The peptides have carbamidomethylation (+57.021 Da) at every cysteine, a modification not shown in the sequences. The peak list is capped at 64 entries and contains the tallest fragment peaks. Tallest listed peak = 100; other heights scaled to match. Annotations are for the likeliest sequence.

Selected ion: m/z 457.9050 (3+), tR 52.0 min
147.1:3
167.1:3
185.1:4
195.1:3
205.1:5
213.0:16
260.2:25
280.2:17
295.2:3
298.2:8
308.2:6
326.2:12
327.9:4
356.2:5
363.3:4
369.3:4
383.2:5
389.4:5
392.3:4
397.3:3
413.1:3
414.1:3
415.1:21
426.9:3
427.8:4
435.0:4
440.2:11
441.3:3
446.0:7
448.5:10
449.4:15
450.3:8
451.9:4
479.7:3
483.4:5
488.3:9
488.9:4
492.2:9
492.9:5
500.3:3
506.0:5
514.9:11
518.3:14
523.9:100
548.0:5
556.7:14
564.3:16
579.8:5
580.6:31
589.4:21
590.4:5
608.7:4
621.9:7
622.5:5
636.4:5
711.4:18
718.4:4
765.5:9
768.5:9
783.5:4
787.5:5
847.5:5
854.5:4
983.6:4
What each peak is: 523.9 is y(9)++ | 580.6 is y(10)++ | 260.2 is y(2)+ | 589.4 is y(5)+ | 213.0 is b(2)+ | 518.3 is y(4)+ | 556.7 is b(10)++ | 326.2 is b(3)+ | 514.9 is y(9)-H2O++ | 488.3 is y(8)++ | 765.5 is b(7)-H2O+ | 492.2 is b(9)++ | 298.2 is a(3)+ | 308.2 is b(3)-H2O+ | 636.4 is b(6)-H2O+ | 389.4 is y(3)+ | 847.5 is y(7)+ | 590.4 is y(5)+ iso1 | 983.6 is b(9)+ | 718.4 is y(6)+ | 327.9 is b(6)++ | 392.3 is b(7)++ | 427.8 is b(8)++ | 783.5 is b(7)+ | 185.1 is a(2)+ | 854.5 is b(8)+ | 397.3 is b(4)+ | 295.2 is y(5)++ | 147.1 is y(1)+ | 500.3 is y(4)-H2O+
Potential peptides:
#1 [Delta:H(2)C(2)]-EGIAKEEAEELK (confidence 80%)
Neutral mass: 1370.693 Da

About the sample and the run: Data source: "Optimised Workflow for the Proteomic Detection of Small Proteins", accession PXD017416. Sample organism: Bacillus subtilis subsp. subtilis str. 168. Recorded for this sample: strain: 168 trp+; material: cells; extract: trypsin digest; method: LTQ Orbitrap Elite, CID. The proteins were cleaved with trypsin. Which fragmentation method? CID. Low-resolution MS/MS; allow 0.5 m/z on fragment masses.